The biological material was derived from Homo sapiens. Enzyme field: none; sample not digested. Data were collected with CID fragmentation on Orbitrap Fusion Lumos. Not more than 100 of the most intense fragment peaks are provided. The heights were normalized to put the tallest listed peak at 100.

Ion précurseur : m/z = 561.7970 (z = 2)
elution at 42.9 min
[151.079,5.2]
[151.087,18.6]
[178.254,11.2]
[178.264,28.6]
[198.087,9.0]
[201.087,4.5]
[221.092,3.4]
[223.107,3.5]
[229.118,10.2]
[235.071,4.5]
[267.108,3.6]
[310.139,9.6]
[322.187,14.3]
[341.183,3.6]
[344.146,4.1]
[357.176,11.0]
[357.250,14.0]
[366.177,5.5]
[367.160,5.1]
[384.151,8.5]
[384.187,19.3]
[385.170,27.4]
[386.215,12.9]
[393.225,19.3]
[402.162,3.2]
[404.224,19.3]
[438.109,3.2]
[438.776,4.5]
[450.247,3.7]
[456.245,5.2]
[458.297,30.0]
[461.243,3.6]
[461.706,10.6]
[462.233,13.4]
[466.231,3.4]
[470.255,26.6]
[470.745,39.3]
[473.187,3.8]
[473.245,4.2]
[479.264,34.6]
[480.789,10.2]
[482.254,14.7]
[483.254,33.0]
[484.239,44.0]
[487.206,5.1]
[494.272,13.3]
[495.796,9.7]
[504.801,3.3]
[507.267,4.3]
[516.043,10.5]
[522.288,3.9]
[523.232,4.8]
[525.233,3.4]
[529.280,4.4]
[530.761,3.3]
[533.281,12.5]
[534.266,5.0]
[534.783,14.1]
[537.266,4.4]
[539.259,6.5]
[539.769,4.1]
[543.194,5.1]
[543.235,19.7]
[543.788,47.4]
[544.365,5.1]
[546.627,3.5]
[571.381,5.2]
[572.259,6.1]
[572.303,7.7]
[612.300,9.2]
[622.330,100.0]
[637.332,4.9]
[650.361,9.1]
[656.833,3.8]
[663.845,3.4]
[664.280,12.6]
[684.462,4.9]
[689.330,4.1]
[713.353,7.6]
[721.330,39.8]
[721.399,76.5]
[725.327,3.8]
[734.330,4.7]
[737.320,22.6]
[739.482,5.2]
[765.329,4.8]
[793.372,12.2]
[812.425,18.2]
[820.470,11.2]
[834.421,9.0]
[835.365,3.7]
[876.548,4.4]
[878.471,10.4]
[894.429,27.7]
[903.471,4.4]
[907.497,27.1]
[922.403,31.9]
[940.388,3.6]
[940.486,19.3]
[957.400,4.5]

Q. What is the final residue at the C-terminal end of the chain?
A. F, phenylalanine.

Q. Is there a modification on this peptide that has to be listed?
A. No, nothing to report.

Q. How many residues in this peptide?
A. Number of residues: 11.

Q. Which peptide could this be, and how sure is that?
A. {"QSSVVAGTARF": 0.99}

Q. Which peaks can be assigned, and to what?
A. 198.087 (b2-H2O), 322.187 (y2), 384.187 (b4-H2O), 385.170 (b4-NH3), 386.215 (int. GTAR), 393.225 (y3), 470.255 (b10-H2O++), 470.745 (b10-NH3++), 483.254 (b5-H2O), 484.239 (b5-NH3), 494.272 (y4), 533.281 (y5-H2O), 534.266 (y5-NH3), 572.303 (b6), 612.300 (b7-NH3), 622.330 (y6), 713.353 (b8-NH3), 721.399 (y7), 820.470 (y8), 907.497 (y9), 940.486 (b10-NH3)

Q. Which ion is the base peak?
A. m/z 622.330 is labelled y6, which refers to the last 6 residues (AGTARF), charge 1+.